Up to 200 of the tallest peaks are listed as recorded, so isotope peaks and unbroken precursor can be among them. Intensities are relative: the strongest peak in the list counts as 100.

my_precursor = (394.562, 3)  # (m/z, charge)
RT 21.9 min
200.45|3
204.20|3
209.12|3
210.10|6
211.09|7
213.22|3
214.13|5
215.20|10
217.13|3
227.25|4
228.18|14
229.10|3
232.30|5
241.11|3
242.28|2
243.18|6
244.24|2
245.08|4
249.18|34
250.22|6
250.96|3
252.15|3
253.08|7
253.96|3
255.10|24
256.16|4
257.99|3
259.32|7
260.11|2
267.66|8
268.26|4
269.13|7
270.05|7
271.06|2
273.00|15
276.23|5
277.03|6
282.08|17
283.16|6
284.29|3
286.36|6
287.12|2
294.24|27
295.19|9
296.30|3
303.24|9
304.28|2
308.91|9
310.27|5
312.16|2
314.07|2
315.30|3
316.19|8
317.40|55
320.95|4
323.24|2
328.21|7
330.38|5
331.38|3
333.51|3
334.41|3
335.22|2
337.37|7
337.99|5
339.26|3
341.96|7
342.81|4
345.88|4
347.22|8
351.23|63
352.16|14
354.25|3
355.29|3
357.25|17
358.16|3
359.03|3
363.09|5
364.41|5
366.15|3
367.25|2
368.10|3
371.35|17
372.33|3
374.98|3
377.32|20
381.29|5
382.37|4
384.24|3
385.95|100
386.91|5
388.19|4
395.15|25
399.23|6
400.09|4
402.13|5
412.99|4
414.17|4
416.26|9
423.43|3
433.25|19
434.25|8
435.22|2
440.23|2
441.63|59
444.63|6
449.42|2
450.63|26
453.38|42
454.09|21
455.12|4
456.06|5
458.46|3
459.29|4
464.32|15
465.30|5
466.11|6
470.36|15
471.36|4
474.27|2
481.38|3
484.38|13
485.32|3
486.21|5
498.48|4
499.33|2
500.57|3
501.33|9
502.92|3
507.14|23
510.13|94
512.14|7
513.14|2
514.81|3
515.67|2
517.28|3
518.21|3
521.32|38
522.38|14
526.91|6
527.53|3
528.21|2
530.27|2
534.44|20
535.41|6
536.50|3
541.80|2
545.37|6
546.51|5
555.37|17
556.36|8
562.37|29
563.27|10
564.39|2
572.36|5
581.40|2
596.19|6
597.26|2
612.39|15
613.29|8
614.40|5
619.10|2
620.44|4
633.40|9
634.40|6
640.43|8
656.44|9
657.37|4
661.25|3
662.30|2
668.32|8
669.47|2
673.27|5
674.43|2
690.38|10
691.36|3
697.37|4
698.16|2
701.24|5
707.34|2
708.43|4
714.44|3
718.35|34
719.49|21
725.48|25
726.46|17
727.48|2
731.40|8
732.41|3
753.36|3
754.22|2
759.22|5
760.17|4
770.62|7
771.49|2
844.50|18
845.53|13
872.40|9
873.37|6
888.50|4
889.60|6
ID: YIREVGLGFK
Confidence: 0.99
Other candidates: none
Chemical formula: C56H88N14O14
Matched intensity: 26%
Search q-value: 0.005
Order not shown by the fragments: F9-K10
Fragment annotation:
mz,ion
294.24,y2
351.23,y3
464.32,y4
521.32,y5
453.38,y8(2+)
510.13,y9(2+)
433.25,b3
562.37,b4
718.35,b6
249.18,a2
416.26,b7(2+) or b3-17
352.16,y3 iso1
434.25,b3 iso1
465.30,y4 iso1
522.38,y5 iso1
563.27,b4 iso1

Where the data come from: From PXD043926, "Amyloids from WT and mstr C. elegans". The sample was prepared from Caenorhabditis elegans. The sample: strain: N2; genotype: wild type; material: whole worms; time: young adult; extract: amyloid enrichment (water-recovered, NaCl-precipitated insoluble fraction). Peptides were produced with trypsin as the protease. For these measurements the instrument was Orbitrap Fusion Lumos and fragmentation was done by HCD. Fragments were measured at unit resolution, so match them within 0.5 m/z.